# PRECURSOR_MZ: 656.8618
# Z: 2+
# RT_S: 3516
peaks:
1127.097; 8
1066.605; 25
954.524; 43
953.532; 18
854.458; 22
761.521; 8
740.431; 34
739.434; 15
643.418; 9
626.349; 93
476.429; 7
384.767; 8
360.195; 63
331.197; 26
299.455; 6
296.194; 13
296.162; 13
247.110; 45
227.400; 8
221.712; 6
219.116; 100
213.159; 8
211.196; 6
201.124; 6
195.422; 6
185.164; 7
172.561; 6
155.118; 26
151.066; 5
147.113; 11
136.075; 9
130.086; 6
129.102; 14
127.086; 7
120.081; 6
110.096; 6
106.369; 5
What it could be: {"M[+15.9949]VIVDLPPTPSK": "99%"}
Molecular formula: C59H101N13O18S; Calculated mass: 1311.7108 Da; Explained intensity: 68%; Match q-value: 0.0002
What each peak is:
y1-H2O 129.10
y1-NH3 130.09
y1 147.11
int(VI-CO) 185.16
int(VI) 213.16
a2 219.12
b2 247.11
int(PPT) 296.16
b3-CH4SO 296.19
y3 331.20
b3 360.20
y6 626.35
y7 739.43
y8 854.46
y9 953.53
y10 1066.61

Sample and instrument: The material is from Drosophila melanogaster. Sample details: strain: w1118; material: sperm from seminal vesicles; time: 7 days old; medium: cornmeal medium. Peptides were generated by digestion with trypsin. MS instrument: Q Exactive.